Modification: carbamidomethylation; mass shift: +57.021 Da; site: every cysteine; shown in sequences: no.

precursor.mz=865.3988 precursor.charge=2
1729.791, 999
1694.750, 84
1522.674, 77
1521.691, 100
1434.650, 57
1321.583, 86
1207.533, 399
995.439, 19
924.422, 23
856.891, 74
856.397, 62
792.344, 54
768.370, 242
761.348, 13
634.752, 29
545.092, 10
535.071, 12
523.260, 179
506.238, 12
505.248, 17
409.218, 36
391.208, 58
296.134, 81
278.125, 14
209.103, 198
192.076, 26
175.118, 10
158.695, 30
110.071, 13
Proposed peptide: AHSLNPDASGSSCSLAR [very likely, 90%]
PTMs: only the fixed ones | Formula: C68H112N24O27S | Calculated mass: 1728.7849 Da | Matched intensity: 81% | Cleavages seen: 6 of 16 | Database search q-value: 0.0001 | Source protein: Voltage-gated inwardly rectifying potassium channel KCNH2 (KCNH2, Q12809) | Residues: 253-269 | Taxon: Homo sapiens | Order taken from the database: A1-H2, P6-A8, S9-A16
Identified fragments: 110.071 = H immonium, 175.118 = y1, 209.103 = b2, 278.125 = b3-18, 296.134 = b3, 391.208 = b4-18, 409.218 = b4, 505.248 = b5-18, 506.238 = b5-17, 523.260 = b5, 761.348 = y15^2, 856.397 = precursor-18^2, 856.891 = precursor-17^2, 924.422 = y9, 1207.533 = y12, 1321.583 = y13, 1434.650 = y14, 1521.691 = y15, 1729.791 = precursor

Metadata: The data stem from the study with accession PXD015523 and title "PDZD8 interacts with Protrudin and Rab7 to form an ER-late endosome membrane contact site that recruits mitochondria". The sample under study is from Homo sapiens. Experimental condition: strain: HCT116; material: cells; treatment: DSP crosslinking; extract: immunoprecipitation, on-bead tryptic digest. The proteins underwent trypsin digestion. Acquisition was done on Q Exactive Plus. The software merged each recognised isotope cluster into one peak at charge 1.